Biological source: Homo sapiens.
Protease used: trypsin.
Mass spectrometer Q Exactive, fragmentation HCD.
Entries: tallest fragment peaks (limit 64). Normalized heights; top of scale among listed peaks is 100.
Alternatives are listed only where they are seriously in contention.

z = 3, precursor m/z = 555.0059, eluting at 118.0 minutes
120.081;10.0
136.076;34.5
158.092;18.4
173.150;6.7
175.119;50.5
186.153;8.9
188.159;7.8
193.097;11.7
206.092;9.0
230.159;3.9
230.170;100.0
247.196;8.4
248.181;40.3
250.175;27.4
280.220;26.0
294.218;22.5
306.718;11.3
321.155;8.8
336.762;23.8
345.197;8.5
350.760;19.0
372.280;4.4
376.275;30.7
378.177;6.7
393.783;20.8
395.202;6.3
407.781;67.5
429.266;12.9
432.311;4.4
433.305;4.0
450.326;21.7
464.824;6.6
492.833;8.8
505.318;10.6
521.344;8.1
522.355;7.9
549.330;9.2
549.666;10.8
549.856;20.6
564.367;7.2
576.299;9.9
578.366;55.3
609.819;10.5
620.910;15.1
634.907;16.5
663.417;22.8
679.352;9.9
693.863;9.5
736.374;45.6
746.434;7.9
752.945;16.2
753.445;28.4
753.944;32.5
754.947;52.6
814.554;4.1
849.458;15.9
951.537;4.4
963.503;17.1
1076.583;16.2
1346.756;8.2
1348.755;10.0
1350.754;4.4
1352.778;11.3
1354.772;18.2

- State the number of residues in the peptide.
  The peptide has 12 residues.

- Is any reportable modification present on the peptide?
  Yes (a TMT 6/10/11-plex tag on the N-terminus and a TMT 6/10/11-plex tag on K1).

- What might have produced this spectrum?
  (+229.16)-K(+229.16)LNIGGGGLGYR 0.99

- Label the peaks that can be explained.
    175.119 y1
  395.202 y3
  679.352 y7
  736.374 y8
  849.458 y9
  963.503 y10
  1076.583 y11
  294.218 b1(2+)
  350.760 b2(2+)
  814.554 b3
  407.781 b3(2+)
  492.833 b5(2+)
  521.344 b6(2+)
  549.856 b7(2+)
  578.366 b8(2+)
  634.907 b9(2+)
  663.417 b10(2+)
  158.092 y1-NH3
  321.155 y2-NH3
  378.177 y3-NH3
  549.330 precursor-NH3(3+)
  136.076 immonium Y
  230.170 cleaved tag
  549.666 precursor-NH3(3+)+i

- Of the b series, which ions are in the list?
  b1, b2, b3, b5, b6, b7, b8, b9 and b10.

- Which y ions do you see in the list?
  y1, y3, y7, y8, y9, y10 and y11.